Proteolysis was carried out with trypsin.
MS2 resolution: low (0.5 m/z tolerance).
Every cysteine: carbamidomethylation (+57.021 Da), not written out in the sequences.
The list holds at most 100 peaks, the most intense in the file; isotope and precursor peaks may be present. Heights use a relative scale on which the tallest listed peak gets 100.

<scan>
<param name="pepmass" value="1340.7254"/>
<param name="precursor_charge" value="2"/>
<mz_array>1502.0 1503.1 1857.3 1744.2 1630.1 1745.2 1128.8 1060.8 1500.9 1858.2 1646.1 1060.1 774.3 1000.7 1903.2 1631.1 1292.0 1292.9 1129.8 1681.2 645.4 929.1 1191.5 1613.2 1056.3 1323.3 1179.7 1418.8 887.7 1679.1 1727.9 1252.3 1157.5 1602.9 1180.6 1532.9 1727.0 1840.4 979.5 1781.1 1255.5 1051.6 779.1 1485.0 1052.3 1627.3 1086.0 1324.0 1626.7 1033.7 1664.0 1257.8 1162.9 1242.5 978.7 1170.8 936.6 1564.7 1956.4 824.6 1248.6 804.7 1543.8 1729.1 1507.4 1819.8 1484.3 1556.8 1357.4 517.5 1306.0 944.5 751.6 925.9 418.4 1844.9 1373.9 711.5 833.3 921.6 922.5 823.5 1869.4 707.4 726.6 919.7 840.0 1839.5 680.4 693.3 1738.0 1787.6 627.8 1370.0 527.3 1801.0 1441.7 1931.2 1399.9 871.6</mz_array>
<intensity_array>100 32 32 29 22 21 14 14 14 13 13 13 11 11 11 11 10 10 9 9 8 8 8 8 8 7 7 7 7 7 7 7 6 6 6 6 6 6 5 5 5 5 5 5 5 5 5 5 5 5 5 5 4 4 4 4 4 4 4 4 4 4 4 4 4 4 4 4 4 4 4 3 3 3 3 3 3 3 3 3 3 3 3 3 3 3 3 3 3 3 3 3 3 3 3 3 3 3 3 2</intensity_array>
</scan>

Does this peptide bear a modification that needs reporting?
Yes, it is modified: a heavy SILAC label on K20 and a heavy SILAC label on R22.

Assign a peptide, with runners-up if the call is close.
IGEFDYVLNQPLYQLIEQVK[Label:13C(6)15N(2)]PR[Label:13C(6)15N(4)] [confident, 99%]

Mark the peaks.
- 418.4: y3
- 517.5: y4
- 645.4: y5
- 707.4: b6-H2O
- 774.3: y6
- 824.6: b7
- 887.7: y7
- 919.7: b8-H2O
- 929.1: y15²⁺
- 1000.7: y8
- 1033.7: b9-H2O
- 1051.6: b9
- 1060.1: y17²⁺
- 1128.8: y9
- 1129.8: y9 M+1
- 1179.7: b10
- 1180.6: b10 M+1
- 1292.0: y10
- 1292.9: y10 M+1
- 1485.0: y12-NH3
- 1502.0: y12
- 1503.1: y12 M+1
- 1630.1: y13
- 1631.1: y13 M+1
- 1664.0: b14-NH3
- 1681.2: b14
- 1744.2: y14
- 1745.2: y14 M+1
- 1857.3: y15
- 1858.2: y15 M+1
- 1956.4: y16

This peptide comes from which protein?
Lipid II:glycine glycyltransferase (fmhB, A0A0H3KEE5), residues 385 to 406.

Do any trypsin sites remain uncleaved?
No, none.

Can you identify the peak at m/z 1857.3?
m/z 1857.3 represents y15, namely the last 15 residues (LNQPLYQLIEQVKPR), charge 1+.